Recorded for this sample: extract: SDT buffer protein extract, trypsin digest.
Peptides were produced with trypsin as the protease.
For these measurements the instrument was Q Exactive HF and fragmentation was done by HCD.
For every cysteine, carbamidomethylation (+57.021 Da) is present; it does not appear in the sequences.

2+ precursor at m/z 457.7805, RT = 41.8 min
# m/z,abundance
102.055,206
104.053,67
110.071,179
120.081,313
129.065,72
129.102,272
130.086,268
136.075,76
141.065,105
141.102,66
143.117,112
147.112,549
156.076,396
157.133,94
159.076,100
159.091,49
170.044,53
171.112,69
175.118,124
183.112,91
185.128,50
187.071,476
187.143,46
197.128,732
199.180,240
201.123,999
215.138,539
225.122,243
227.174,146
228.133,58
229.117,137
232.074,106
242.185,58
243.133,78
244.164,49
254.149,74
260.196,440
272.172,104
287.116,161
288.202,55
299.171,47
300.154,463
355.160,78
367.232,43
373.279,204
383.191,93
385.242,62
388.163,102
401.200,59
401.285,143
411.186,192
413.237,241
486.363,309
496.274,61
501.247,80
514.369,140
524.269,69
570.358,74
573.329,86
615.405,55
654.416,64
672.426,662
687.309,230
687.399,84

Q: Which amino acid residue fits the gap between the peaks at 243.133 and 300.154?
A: The two peaks differ by 57.021; this matches glycine (G), residue mass 57.021.

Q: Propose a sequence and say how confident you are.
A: ELGEIIIK (near certain)

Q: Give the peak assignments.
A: 147.112 (y1); 260.196 (y2); 373.279 (y3); 486.363 (y4); 615.405 (y5); 672.426 (y6); 243.133 (b2); 300.154 (b3); 129.102 (y1-18); 130.086 (y1-17); 242.185 (y2-18); 654.416 (y6-18); 225.122 (b2-18); 411.186 (b4-18); 524.269 (b5-18); 102.055 (a1); 215.138 (a2); 413.237 (internal LGEI)

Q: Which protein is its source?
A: EF-hand calcium-binding domain-containing protein 1-like (LOC116296882, A0A6P8I007, Actinia tenebrosa), residues 145 to 152.

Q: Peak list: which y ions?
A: y1, y2, y3, y4, y5 and y6.